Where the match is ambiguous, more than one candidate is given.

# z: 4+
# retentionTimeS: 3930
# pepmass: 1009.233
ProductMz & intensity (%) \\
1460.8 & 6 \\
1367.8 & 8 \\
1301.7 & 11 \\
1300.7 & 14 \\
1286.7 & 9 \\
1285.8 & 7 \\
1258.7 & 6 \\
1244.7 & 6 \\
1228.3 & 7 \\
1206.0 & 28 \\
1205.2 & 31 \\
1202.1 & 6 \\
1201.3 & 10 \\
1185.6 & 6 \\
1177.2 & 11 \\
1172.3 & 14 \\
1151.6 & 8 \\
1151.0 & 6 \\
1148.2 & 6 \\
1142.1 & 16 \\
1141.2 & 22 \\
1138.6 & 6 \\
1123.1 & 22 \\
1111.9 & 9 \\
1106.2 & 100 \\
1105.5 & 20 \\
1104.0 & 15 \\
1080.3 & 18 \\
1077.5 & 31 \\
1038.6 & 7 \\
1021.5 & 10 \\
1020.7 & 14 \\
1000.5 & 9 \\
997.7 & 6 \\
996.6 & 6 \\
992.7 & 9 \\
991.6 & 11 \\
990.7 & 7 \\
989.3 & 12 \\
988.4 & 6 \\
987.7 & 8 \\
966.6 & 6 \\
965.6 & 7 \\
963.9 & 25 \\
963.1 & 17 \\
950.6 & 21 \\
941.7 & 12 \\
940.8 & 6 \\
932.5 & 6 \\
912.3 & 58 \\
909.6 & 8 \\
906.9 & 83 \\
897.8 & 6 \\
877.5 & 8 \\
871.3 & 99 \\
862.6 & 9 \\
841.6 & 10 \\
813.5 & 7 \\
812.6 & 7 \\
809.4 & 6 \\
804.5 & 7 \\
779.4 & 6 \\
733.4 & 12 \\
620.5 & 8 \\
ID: ATFNSFGANQFDPNLGAAGLDIAPGNLDHPSGYHNFGTK picked at isotope +1 (prob. 0.35); alternatively ATFNSFGANQFDPNLGAAGLDIAPGN(deam)LDHPSGYHNFGTK (prob. 0.20); alternatively ATFNSFGANQFDPNLGAAGLDIAPGNLDHPSGYHN(deam)FGTK (prob. 0.15); alternatively ATFNSFGANQFDPN(deam)LGAAGLDIAPGNLDHPSGYHNFGTK (prob. 0.05)
Peak assignments (best match): 841.6 (y25^3 or b16^2), 871.3 (y16^2), 906.9 (y17^2), 963.1 (y18^2), 997.7 (b20^2), 1020.7 (y19^2), 1038.6 (b10), 1077.5 (y20^2), 1105.5 (y21^2), 1111.9 (b22^2), 1141.2 (y22^2), 1185.6 (b11), 1205.2 (y24^2), 1244.7 (y11), 1300.7 (b12), 1301.7 (b12 isotope)

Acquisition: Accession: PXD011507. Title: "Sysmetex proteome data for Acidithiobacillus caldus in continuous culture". This one is from Acidithiobacillus caldus. Experimental condition: strain: DSM 8584; genome: GCF_000175575.2; setting: axenic continuous culture, 38 °C; medium: Mackintosh basal salt medium with 5 mM potassium tetrathionate, pH 2.0. Digest: trypsin. Fragmentation by CID; spectra measured on LTQ Orbitrap Elite. Fragment tolerance: 0.5 m/z.